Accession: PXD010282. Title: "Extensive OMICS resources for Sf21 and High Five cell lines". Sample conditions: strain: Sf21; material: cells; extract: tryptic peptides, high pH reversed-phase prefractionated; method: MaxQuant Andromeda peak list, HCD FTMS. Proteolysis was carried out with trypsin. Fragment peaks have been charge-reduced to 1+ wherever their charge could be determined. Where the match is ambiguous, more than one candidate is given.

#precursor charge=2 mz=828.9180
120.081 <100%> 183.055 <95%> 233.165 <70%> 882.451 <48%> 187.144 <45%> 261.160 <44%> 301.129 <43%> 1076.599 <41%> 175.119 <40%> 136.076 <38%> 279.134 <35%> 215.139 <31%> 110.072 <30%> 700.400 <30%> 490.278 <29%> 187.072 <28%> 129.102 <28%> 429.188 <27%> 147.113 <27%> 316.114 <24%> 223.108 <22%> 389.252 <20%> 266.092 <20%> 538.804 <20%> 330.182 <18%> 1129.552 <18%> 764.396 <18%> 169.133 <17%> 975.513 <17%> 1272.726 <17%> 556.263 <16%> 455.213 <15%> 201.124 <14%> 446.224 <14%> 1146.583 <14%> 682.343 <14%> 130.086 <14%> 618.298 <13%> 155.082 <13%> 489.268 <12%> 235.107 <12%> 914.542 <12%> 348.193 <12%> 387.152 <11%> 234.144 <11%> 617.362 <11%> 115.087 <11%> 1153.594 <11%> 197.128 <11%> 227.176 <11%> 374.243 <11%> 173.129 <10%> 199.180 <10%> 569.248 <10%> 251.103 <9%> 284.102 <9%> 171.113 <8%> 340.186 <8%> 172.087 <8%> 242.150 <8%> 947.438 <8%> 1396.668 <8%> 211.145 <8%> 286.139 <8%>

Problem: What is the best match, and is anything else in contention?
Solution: IFSYGNFPLEDNLK, 0.99

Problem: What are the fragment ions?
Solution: 120.081 (immonium F); 129.102 (y1-H2O); 130.086 (y1-NH3); 136.076 (immonium Y); 147.113 (y1); 233.165 (a2); 261.160 (b2); 330.182 (b3-H2O); 340.186 (internal PLE); 348.193 (b3); 374.243 (y3); 455.213 (internal PLED); 489.268 (y4); 618.298 (y5); 682.343 (internal PLEDNL); 975.513 (y8); 1129.552 (y10-NH3); 1146.583 (y10); 1396.668 (y12)

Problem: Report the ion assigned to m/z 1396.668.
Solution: The ion y12 accounts for m/z 1396.668: the last 12 residues (SYGNFPLEDNLK), charge 1+.

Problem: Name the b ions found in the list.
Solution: b2 and b3.